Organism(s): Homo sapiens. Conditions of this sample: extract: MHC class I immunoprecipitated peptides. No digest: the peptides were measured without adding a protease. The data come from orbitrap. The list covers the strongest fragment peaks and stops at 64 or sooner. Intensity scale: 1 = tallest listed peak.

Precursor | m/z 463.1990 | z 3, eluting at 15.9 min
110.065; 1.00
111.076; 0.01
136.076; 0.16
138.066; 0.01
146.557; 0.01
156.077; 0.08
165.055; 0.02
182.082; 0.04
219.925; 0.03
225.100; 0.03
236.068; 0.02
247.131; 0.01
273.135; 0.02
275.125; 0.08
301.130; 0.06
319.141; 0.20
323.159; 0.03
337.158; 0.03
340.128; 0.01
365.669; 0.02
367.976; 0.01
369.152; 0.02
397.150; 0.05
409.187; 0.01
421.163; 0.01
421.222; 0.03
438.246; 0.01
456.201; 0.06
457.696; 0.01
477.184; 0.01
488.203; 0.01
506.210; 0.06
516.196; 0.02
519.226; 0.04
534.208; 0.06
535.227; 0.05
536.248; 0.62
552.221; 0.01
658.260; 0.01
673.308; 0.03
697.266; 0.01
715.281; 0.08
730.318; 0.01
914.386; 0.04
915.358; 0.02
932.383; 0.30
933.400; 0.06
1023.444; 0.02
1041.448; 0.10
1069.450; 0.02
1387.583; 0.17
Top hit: RYTDHGSDHHY [99%]
Modified residues: none; Chemical formula: C59H78N20O20; Calculated monoisotopic mass: 1386.5701 Da; Intensity explained: 59%; Bonds covered: 8 of 10; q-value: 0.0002; Protein: RNA-binding protein 7 (RBM7, Q9Y580); Taxon: Homo sapiens; Precursor neutral mass: 1386.575 Da; Residues the ladder does not order: R1-T3
Matched peaks: y1 182.08, y2 319.14, y3 456.20, y5 658.26, y6 715.28, b3 421.22, b4 536.25, b5 673.31, b5^2+ 337.16, b6^2+ 365.67, b7^2+ 409.19, b8 932.38, b9 1069.45, b9^2+ 535.23, y2-18 301.13, y6-18 697.27, b4-17 519.23, b8-18 914.39, b8-17 915.36, b8-18^2+ 457.70, a9 1041.45, precursor 1387.58, int. HH-28 247.13, int. HH 275.13, int. SDH 340.13, int. DHGS 397.15, int. SDHH 477.18, imm Y 136.08